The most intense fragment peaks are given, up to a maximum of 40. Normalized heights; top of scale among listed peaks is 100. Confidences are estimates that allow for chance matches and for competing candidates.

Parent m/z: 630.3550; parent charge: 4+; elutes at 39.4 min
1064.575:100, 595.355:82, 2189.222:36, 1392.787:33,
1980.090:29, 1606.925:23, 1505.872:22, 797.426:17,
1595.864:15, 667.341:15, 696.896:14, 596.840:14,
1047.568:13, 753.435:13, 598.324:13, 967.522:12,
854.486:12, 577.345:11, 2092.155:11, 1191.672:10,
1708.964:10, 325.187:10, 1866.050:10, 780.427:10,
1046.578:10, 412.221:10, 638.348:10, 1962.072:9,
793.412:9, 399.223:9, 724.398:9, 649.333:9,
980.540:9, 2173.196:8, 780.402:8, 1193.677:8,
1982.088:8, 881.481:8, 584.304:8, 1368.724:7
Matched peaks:
mz,ion
595.355,y5
797.426,y7
967.522,y9
1064.575,y10
596.840,y11++
1392.787,y13
696.896,y13++
1505.872,y14
753.435,y14++
1606.925,y15
854.486,y16++
1866.050,y18
1980.090,y19
577.345,y5-H2O
780.402,y7-NH3
1046.578,y10-H2O
881.481,y17-NH3++
1962.072,y19-H2O
2173.196,y21-NH3
793.412,b8-H2O
325.187,internal NIP
412.221,internal PINS
584.304,internal PINSAT
Plausible peptides:
  TNIPINSATTLTVKPGLSN[+0.9840]PHTIK (prob. 0.90)
Modifications: deamidation on N19; Molecular formula: C111H188N30O36; Precursor mass error: +4.2 ppm; Measured neutral mass: 2517.391 Da; Residues the ladder does not order: T1-I5, S7-A8, T12-V13, G16-L17, S18-N19, P20-K24

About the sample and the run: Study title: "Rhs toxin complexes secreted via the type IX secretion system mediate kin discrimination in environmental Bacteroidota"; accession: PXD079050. The analysed material came from Chryseobacterium nematophagum. Sample conditions: material: culture supernatant (secreted proteins); genotype: wild type; time: overnight culture; extract: TCA precipitation. Cleaved with trypsin. Run on timsTOF HT.